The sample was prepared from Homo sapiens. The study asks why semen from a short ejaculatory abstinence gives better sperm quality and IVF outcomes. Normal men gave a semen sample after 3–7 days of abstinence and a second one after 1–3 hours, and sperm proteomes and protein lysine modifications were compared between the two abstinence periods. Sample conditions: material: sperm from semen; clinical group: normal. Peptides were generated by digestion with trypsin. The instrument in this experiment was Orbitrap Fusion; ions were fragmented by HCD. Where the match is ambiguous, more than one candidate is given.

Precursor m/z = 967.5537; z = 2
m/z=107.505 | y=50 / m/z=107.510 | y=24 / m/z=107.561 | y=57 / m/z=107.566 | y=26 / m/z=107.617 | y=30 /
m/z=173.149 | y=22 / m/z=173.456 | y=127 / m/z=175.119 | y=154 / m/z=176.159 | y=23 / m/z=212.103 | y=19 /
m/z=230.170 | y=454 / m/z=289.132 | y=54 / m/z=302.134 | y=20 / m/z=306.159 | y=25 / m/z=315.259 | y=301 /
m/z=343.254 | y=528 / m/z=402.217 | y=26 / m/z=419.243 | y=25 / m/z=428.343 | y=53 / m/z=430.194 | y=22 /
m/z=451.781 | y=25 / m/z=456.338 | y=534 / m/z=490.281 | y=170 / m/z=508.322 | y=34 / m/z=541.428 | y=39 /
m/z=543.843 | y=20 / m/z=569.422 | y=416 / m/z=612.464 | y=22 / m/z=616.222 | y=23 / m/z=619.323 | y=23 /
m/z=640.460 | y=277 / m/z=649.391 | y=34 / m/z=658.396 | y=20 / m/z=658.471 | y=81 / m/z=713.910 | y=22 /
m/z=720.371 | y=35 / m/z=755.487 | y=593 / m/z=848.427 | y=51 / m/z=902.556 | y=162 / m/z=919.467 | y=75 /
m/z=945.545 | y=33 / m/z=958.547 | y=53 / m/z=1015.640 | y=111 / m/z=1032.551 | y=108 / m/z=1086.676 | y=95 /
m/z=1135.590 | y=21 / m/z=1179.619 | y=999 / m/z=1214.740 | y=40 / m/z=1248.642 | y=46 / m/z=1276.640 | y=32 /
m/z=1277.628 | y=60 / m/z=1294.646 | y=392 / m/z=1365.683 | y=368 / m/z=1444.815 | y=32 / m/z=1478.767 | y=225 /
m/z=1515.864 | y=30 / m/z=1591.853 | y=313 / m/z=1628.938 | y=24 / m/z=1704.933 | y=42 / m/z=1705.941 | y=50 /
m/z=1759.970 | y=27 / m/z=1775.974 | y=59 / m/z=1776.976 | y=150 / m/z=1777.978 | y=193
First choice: [TMT6plex]-ILLAN[Deamidated]FLAQTEALMR
Posterior probability: 99%
Molecular formula: C85[13C]4H149N20[15N]O24S | Theoretical neutral mass: 1933.0910 Da | Explained intensity: 85% | Source protein: Glucose-6-phosphate isomerase (GPI, P06744) | Position in protein: 424-438 | Organism: Homo sapiens | Observed mass: 1933.093 Da
Marked peaks: 175.119 -> y(1), 230.170 -> intact tag, 289.132 -> y(2)-17, 302.134 -> internal TEA, 306.159 -> y(2), 315.259 -> a(1), 343.254 -> b(1), 402.217 -> y(3)-17, 419.243 -> y(3), 428.343 -> a(2), 430.194 -> internal AQTE, 456.338 -> b(2), 490.281 -> y(4), 541.428 -> a(3), 569.422 -> b(3), 612.464 -> a(4), 619.323 -> y(5), 640.460 -> b(4), 720.371 -> y(6), 755.487 -> b(5), 848.427 -> y(7), 902.556 -> b(6), 919.467 -> y(8), 958.547 -> p-18(2+), 1015.640 -> b(7), 1032.551 -> y(9), 1086.676 -> b(8), 1179.619 -> y(10), 1214.740 -> b(9), 1276.640 -> y(11)-18, 1277.628 -> y(11)-17, 1294.646 -> y(11), 1365.683 -> y(12), 1444.815 -> b(11), 1478.767 -> y(13), 1515.864 -> b(12), 1591.853 -> y(14), 1628.938 -> b(13)